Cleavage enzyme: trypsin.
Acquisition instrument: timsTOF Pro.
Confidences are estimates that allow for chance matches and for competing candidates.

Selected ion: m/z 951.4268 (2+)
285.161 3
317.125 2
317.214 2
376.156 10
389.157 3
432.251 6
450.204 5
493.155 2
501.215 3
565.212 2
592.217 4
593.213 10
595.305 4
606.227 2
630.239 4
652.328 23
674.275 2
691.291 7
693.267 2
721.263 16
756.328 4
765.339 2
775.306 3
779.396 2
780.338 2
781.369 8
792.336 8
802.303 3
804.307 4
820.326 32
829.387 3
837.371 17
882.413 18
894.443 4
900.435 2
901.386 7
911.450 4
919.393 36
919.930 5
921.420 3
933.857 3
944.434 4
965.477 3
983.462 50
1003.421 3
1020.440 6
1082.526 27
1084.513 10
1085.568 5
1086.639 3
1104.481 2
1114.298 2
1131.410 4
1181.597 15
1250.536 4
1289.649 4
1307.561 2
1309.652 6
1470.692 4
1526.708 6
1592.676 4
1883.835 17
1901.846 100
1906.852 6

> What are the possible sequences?
DLM(ox)GC(cam)QVVTTEGYDLGK - confident, 99%

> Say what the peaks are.
1901.846 p, 983.462 y9, 919.393 b8, 820.326 b7, 1082.526 y10, 652.328 y6, 882.413 y8, 837.371 y15^2, 721.263 b6, 1181.597 y11, 376.156 b3, 593.213 b5, 792.336 a7, 781.369 y7, 901.386 b8-H2O, 1020.440 b9, 432.251 y4, 1526.708 y14, 1309.652 y12, 1250.536 b11, 595.305 y5, 756.328 b7-CH4SO, 1003.421 b9-NH3, 802.303 b7-H2O, 693.267 a6, 317.214 y3, 1104.481 b10-NH3, 1307.561 b12

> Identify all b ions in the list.
b3, b5, b6, b7, b8, b9, b11 and b12.

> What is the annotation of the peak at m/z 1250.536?
For m/z 1250.536, the assignment is b11: the first 11 residues (DLMGCQVVTTE), charge 1+.

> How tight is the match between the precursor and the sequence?
theoretical_mz=951.4346; error=-8.2 ppm.